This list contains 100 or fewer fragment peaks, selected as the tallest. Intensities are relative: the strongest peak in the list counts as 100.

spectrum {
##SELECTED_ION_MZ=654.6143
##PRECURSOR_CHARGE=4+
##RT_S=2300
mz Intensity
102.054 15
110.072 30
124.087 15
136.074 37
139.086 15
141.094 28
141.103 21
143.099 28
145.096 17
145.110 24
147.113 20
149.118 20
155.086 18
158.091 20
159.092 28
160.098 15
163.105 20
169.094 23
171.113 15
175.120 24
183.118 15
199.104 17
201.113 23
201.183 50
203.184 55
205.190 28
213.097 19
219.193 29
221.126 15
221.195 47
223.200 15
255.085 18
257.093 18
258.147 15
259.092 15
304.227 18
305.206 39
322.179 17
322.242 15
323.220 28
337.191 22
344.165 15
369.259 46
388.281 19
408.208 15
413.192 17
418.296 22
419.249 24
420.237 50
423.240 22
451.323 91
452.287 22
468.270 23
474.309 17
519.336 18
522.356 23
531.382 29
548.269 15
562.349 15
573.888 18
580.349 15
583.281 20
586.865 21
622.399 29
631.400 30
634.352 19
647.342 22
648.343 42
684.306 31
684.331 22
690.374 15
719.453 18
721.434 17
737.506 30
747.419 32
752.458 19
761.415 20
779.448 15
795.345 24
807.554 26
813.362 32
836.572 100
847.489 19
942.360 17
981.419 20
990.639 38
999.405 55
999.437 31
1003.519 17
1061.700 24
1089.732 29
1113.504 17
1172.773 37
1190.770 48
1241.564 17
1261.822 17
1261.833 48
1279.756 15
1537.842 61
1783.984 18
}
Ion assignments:
* 175.120 = y1
* 423.240 = y3
* 684.306 = y5
* 813.362 = y6
* 999.405 = y8
* 1241.564 = y10
* 737.506 = b1
* 369.259 = b1^2
* 836.572 = b2
* 990.639 = b4
* 1089.732 = b5
* 1190.770 = b6
* 1261.822 = b7
* 631.400 = b7^2
* 752.458 = b9^2
* 158.091 = y1-NH3
* 795.345 = y6-H2O
* 981.419 = y8-H2O
* 1172.773 = b6-H2O
* 622.399 = b7-H2O^2
* 102.054 = imm. E
Candidate: (+304.21)-K(+304.21)VPGVTAIELGEETC(+57.02)TFR
Probability correct: 0.99
Mods: an iTRAQ 8-plex tag on the N-terminus, an iTRAQ 8-plex tag on K1 and carbamidomethylation on C15
Elemental formula: C101[13C]14H191N29[15N]2O35S
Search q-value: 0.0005
Organism: Felis catus
Residues whose order the peaks leave open: P3-G4, G11-E12, T14-C15, T16-F17

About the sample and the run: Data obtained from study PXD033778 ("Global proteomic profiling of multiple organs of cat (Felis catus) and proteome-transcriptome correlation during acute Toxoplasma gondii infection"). Derived from Felis catus. Conditions of this sample: time: 7 days post-infection. Enzyme used for proteolysis: trypsin. What were the spectra measured on? TripleTOF 5600.